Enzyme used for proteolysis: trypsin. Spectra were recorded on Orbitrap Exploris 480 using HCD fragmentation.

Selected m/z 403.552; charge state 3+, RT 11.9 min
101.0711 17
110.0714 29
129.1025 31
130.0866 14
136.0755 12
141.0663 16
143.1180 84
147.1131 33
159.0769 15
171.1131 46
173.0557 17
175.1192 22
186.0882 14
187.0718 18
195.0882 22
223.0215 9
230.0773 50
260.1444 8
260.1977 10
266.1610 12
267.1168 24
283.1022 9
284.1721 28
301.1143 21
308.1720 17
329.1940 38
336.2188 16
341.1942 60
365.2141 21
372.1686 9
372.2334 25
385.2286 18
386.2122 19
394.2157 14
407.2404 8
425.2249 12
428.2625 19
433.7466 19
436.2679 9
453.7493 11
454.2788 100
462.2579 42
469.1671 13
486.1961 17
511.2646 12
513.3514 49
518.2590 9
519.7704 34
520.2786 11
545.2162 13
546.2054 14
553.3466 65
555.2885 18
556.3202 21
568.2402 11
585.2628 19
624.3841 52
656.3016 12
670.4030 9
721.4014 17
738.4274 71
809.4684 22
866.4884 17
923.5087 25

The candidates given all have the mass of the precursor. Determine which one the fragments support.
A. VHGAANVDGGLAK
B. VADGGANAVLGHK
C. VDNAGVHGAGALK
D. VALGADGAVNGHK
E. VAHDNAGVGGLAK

Best fit: B

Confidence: 99%
Assigned peaks:
110.0714	Imm-H
129.1025	y(1)-H2O
130.0866	y(1)-NH3
143.1180	a(2)
147.1131	y(1)
159.0769	int AD-CO
171.1131	b(2)
173.0557	int DG
186.0882	int AN
187.0718	int AD
195.0882	int GH
230.0773	int DGG
266.1610	y(2)-H2O
284.1721	y(2)
301.1143	int ADGG
308.1720	int LGH
341.1942	y(3)
407.2404	int VLGH
433.7466	y(9) 2+
436.2679	y(4)-H2O
454.2788	y(4)
462.2579	y(10) 2+
519.7704	y(11) 2+
553.3466	y(5)
555.2885	y(12) 2+
568.2402	b(7)-NH3
585.2628	b(7)
624.3841	y(6)
656.3016	b(8)
721.4014	y(7)-NH3
738.4274	y(7)
809.4684	y(8)
866.4884	y(9)
923.5087	y(10)